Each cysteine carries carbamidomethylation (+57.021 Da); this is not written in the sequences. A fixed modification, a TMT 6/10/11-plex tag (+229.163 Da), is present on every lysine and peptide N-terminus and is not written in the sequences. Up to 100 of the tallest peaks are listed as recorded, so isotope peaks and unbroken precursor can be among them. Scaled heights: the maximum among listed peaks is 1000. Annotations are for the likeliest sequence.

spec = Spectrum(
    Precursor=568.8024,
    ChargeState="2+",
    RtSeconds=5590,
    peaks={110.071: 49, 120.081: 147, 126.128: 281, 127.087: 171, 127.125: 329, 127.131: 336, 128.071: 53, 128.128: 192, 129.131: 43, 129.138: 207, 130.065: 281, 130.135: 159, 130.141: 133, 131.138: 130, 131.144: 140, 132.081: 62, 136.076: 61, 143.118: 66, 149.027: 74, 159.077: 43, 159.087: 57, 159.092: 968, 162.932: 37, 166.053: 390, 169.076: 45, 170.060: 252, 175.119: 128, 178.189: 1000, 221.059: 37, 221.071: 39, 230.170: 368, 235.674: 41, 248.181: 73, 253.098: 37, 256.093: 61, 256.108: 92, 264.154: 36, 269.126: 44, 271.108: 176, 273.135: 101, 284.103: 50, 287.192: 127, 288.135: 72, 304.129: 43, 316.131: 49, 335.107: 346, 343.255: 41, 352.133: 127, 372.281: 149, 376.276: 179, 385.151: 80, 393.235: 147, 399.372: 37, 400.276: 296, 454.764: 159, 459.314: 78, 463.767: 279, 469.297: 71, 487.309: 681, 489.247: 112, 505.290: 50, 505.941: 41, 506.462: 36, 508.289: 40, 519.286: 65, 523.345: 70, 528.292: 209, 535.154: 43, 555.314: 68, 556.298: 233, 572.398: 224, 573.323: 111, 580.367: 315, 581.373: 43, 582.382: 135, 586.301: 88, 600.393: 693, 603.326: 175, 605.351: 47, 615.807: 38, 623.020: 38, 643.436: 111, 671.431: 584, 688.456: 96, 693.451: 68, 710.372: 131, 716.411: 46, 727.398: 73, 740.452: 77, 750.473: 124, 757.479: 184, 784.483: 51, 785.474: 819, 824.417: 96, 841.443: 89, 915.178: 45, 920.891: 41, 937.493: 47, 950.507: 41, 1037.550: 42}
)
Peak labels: y1 +M(ox) at 166.05, y2 +W at 352.13, b1 +G at 287.19, b2 +I at 400.28, b3 +S at 487.31, b4 +L at 600.39, b5 +A at 671.43, b6 +N at 785.47, y2-64 at 288.14, y5-64 at 586.30, b3-18 at 469.30, b4-18 at 582.38, a2 at 372.28, a3 at 459.31, a4 at 572.40, a5 at 643.44, a6 at 757.48, immonium W at 159.09, whole tag at 230.17, reporter ion at 126.13, reporter ion at 127.13, reporter ion at 127.13, reporter ion at 128.13, reporter ion at 129.13, reporter ion at 129.14, reporter ion at 130.14, reporter ion at 130.14, reporter ion at 131.14, reporter ion at 131.14
Matches:
1) GISLANWM(ox) (firm)
Calculated mass: 1135.5899 Da
Source protein: Lysozyme C (LYZ, P61626)
Species: Homo sapiens
Observed mass: 1135.590 Da
Cleavage: one end was not made by the enzyme
Order not fixed by the main ion series: none

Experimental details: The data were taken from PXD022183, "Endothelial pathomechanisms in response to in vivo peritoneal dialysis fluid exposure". Organism: Homo sapiens. The protein sample was treated with trypsin for digestion. MS instrument: Q Exactive | fragmentation: HCD.